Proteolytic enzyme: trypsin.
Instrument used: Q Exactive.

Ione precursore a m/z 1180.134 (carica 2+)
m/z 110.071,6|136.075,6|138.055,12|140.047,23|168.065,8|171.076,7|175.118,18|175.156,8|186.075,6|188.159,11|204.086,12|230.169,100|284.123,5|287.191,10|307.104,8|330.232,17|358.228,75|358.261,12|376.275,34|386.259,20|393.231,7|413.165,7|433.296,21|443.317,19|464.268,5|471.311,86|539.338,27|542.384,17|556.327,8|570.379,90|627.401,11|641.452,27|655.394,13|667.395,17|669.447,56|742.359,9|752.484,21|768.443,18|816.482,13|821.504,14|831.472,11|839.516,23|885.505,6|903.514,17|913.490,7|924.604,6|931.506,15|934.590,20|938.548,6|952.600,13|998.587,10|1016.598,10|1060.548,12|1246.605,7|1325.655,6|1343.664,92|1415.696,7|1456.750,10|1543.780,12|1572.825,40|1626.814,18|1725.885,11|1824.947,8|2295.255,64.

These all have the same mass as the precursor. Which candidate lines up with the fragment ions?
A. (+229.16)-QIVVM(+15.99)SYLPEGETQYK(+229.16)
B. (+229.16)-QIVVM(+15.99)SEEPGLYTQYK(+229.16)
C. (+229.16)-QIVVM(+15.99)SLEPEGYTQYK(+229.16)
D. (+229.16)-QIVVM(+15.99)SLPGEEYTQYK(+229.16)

It's D: (+229.16)-QIVVM(+15.99)SLPGEEYTQYK(+229.16). Matched b and y ion counts: 12 for A, 13 for B, 15 for C and 17 for D.

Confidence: 0.99
Peak labels: 376.275 (y1 +K(+229.16)) | 539.338 (y2 +Y) | 667.395 (y3 +Q) | 768.443 (y4 +T) | 931.506 (y5 +Y) | 1060.548 (y6 +E) | 1246.605 (y8 +GE) | 1343.664 (y9 +P) | 1456.750 (y10 +L) | 1543.780 (y11 +S) | 358.228 (b1 +(+229.16)-Q) | 471.311 (b2 +I) | 570.379 (b3 +V) | 669.447 (b4 +V) | 816.482 (b5 +M(+15.99)) | 903.514 (b6 +S) | 1016.598 (b7 +L) | 358.261 (y1-H2O) | 913.490 (y5-H2O) | 1325.655 (y9-H2O) | 1626.814 (y12-CH4SO) | 1725.885 (y13-CH4SO) | 1824.947 (y14-CH4SO) | 752.484 (b5-CH4SO) | 839.516 (b6-CH4SO) | 885.505 (b6-H2O) | 952.600 (b7-CH4SO) | 998.587 (b7-H2O) | 330.232 (a1) | 443.317 (a2) | 542.384 (a3) | 641.452 (a4) | 284.123 (internal-PGE) | 413.165 (internal-PGEE) | 136.075 (imm Y) | 230.169 (tag ion)